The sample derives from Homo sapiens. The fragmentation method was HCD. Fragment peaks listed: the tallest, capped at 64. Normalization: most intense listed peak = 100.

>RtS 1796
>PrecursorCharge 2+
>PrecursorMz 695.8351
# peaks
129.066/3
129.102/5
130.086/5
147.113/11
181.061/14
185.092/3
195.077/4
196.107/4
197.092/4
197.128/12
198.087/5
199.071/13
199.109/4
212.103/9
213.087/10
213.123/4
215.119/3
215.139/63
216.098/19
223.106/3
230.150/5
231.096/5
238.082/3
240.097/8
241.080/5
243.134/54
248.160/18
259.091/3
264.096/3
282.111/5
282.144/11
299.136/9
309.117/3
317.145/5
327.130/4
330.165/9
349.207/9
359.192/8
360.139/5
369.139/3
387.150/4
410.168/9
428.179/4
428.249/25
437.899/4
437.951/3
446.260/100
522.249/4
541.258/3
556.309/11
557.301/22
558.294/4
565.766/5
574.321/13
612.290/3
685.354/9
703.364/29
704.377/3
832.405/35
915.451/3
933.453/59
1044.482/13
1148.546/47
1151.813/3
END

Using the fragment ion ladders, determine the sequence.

A neutral mass of 1389.656 Da follows from the precursor at m/z 695.8351 with charge 2+.

With water plus a proton (19.018) as the starting point, the y ladder from the C-terminus reads:
y1 147.113: +128.095 = K
y2 248.160: +101.047 = T
y3 349.207: +101.047 = T
y4 446.260: +97.053 = P
y5 574.321: +128.061 = Q
y6 703.364: +129.043 = E
y7 832.405: +129.041 = E
y8 933.453: +101.048 = T
y10 1148.546: +215.093 = a mass that would fit N + T, or Q + S
Remainder from the last y ion to MH+: 242.12 = a mass that would fit E + L/I, or N + Q

b ladder from the N-terminus, baseline proton = 1.007:
b2 243.134: +242.127 = a mass that would fit E + L/I, or K + N
b3 330.165: +87.031 = S

Joining the ladders at b 330.165 and y 933.453: 128.05 = Q

Putting the steps together: <242.127>SQTEEQPTTK. This is not a full sequence.

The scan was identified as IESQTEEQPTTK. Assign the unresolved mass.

IE accounts for the 242.127 gap (calc. 242.127).
Peptide mass: 1389.662 Da (calculated).

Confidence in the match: confident, 99%
Marked peaks: 129.102 y1-H2O, 130.086 y1-NH3, 147.113 y1, 198.087 int SQ-H2O, 199.109 int PT, 213.087 int TE-H2O, 215.139 a2, 216.098 int SQ, 230.150 y2-H2O, 231.096 int TE, 241.080 int EE-H2O, 243.134 b2, 248.160 y2, 259.091 int EE, 299.136 int SQT-H2O, 317.145 int SQT, 330.165 b3, 349.207 y3, 360.139 int TEE, 369.139 int EEQ-H2O, 387.150 int EEQ, 428.249 y4-H2O, 446.260 y4, 522.249 y9-H2O++, 541.258 b5-H2O, 556.309 y5-H2O, 565.766 y10-H2O++, 574.321 y5, 685.354 y6-H2O, 703.364 y6, 832.405 y7, 915.451 y8-H2O, 933.453 y8, 1044.482 y9-NH3, 1148.546 y10